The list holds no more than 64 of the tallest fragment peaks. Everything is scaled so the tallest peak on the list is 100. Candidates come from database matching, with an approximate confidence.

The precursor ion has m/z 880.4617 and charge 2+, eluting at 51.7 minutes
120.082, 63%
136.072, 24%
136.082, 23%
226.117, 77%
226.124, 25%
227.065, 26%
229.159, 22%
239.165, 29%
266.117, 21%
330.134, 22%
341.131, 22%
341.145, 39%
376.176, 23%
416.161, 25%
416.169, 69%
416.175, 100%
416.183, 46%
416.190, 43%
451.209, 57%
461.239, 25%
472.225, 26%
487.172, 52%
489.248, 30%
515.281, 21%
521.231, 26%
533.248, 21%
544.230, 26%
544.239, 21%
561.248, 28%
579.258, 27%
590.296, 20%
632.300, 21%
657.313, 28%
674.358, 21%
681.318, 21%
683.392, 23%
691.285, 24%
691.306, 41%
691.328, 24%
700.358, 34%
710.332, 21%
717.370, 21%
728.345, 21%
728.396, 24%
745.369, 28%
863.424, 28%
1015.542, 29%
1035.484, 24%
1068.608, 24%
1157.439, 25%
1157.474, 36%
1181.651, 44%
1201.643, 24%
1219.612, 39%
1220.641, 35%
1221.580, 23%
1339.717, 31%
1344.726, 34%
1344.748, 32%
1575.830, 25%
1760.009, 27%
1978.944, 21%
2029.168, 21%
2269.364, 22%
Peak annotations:
immonium F 120.082
PQD internal 341.145
PFM internal 376.176
y4 416.175
y5-H2O 561.248
y5 579.258
b6 632.300
a7 717.370
b7-NH3 728.345
b7 745.369
y9 1015.542
b10 1068.608
b11 1181.651
b12 1344.748
Possible identities: {"APFMANIPLLLYPQDG": 0.90}
Modifications: none; Theoretical neutral mass: 1758.9015 Da; Precursor mass error: +4.2 ppm; Explained intensity: 25%; Bonds covered: 5 of 15; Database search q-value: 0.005; Protein's organism: Homo sapiens

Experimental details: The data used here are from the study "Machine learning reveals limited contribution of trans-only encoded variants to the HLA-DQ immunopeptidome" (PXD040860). The sample material stems from Homo sapiens. The sample: run type: fraction series; strain: IHW09013; material: HLA-homozygous B lymphoblastoid cells; medium: RPMI with 15% fetal bovine serum and sodium pyruvate; extract: HLA-DQ-bound peptides (SPVL3 antibody affinity eluate); fraction: RP-HPLC fraction 28. The peptides were measured without protease digestion. Recorded on TripleTOF 5600.